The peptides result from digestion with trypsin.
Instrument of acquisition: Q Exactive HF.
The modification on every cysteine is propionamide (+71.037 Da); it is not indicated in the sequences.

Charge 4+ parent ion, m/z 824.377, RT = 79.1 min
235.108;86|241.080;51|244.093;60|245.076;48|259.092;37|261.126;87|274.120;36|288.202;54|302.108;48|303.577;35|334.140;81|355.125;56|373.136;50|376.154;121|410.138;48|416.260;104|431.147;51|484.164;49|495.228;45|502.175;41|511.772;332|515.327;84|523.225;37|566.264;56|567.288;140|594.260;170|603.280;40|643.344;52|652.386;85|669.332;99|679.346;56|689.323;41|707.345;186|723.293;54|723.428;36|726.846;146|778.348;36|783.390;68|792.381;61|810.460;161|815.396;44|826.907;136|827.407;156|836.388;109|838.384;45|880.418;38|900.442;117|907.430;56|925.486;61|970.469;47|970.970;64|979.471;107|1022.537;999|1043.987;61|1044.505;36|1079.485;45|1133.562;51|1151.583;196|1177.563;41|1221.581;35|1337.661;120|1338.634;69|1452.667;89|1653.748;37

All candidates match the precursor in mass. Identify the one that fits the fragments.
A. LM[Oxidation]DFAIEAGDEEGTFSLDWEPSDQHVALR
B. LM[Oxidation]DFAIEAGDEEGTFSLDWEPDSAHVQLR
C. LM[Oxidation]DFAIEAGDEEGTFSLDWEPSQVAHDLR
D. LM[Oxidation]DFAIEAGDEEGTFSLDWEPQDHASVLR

Final answer: B, LM[Oxidation]DFAIEAGDEEGTFSLDWEPDSAHVQLR. b and y ions matched to peaks: 23 for A, 27 for B, 22 for C and 22 for D.

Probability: 99%
What each peak is: int. FS at 235.108 | int. EE-H2O at 241.080 | int. AGD at 244.093 | int. DE at 245.076 | int. EE at 259.092 | b2 at 261.126 | y2 at 288.202 | int. DFA at 334.140 | int. EAGD at 373.136 | b3 at 376.154 | int. M[Oxidation]DF at 410.138 | y3 at 416.260 | a4 at 495.228 | y9^2 at 511.772 | y4 at 515.327 | b4 at 523.225 | a5 at 566.264 | y10-H2O^2 at 567.288 | b5 at 594.260 | b6-CH4SO at 643.344 | y5 at 652.386 | y11^2 at 669.332 | a6 at 679.346 | b6-H2O at 689.323 | b6 at 707.345 | y6 at 723.428 | y12^2 at 726.846 | y13^2 at 783.390 | y7 at 810.460 | y14^2 at 826.907 | y14^2+i at 827.407 | b7 at 836.388 | y15^2 at 900.442 | b8 at 907.430 | y8 at 925.486 | y17-H2O^2 at 970.469 | y17-NH3^2 at 970.970 | y17^2 at 979.471 | y9 at 1022.537 | y18^2 at 1043.987 | b10 at 1079.485 | y10-H2O at 1133.562 | y10 at 1151.583 | y11 at 1337.661 | y12 at 1452.667